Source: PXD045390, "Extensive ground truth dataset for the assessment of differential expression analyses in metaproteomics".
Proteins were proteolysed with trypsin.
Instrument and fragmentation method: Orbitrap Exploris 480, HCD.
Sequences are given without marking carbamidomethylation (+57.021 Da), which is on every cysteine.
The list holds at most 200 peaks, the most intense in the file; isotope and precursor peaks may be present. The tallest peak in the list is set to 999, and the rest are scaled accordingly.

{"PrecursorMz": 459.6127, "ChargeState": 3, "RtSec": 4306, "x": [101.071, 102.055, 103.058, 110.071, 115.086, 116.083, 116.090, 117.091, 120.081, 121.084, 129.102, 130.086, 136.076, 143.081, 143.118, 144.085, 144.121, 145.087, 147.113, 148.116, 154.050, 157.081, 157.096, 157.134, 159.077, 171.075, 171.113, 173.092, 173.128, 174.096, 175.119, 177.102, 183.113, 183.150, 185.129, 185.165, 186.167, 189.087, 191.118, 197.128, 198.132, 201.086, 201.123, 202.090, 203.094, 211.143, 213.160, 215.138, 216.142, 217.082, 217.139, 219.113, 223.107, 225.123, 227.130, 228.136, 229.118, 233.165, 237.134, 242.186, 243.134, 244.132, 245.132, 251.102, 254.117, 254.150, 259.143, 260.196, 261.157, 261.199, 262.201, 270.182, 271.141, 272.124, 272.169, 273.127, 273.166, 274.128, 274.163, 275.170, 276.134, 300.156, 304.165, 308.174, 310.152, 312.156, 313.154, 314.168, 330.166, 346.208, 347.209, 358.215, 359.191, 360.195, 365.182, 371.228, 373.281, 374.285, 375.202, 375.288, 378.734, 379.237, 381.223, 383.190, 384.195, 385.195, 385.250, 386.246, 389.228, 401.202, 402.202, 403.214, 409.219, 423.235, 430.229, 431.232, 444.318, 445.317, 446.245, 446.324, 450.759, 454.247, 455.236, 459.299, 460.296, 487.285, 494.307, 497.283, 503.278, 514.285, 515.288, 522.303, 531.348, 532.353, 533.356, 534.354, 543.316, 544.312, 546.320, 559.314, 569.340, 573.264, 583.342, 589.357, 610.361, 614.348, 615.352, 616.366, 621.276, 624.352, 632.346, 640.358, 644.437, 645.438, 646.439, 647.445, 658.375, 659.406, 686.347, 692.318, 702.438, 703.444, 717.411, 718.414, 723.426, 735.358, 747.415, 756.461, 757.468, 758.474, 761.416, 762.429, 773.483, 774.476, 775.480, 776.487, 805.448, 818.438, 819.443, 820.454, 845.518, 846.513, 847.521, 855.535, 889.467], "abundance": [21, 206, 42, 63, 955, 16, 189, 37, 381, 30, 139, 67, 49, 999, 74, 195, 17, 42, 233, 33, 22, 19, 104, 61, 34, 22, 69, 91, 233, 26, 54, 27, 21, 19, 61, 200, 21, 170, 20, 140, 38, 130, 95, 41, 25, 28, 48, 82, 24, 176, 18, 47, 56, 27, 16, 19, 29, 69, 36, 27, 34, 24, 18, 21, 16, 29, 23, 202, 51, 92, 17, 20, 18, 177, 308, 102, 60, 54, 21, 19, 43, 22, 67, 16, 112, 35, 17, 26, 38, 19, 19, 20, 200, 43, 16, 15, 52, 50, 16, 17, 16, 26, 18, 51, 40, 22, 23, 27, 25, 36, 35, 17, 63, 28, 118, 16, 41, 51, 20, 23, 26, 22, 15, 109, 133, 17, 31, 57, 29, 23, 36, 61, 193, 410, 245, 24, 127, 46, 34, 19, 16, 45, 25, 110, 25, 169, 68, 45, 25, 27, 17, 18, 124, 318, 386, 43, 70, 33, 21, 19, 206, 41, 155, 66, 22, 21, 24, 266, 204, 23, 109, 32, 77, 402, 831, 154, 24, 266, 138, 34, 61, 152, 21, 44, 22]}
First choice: VLTAHVPLSLAQK
P(correct): 0.90
Could also be: none close
PTMs: none
Error: -1.8 ppm
Intensity explained: 10%
Precursor neutral mass: 1375.816 Da
What each peak is: 147.113 y(1) +K, 275.170 y(2) +Q, 346.208 y(3) +A, 546.320 y(5) +SL, 659.406 y(6) +L, 756.461 y(7) +P, 378.734 y(7)(2+), 855.535 y(8) +V, 213.160 b(2) +VL, 385.250 b(4) +TA, 522.303 b(5) +H, 129.102 y(1)-H2O, 130.086 y(1)-NH3, 450.759 b(9)-H2O(2+), 185.165 a(2), 494.307 a(5), 101.071 imm Q, 110.071 imm H, 148.116 y(1)+i, 186.167 a(2)+i, 757.468 y(7)+i, 758.474 y(7)+2i
Probable co-eluting peptide: VGFALAPDK, charge 2, m/z 459.26; its peaks: 157.096 b(2), 304.165 b(3), 359.191 y(3), 375.202 b(4), 430.229 y(4), 543.316 y(5), 614.348 y(6), 761.416 y(7), 818.438 y(8)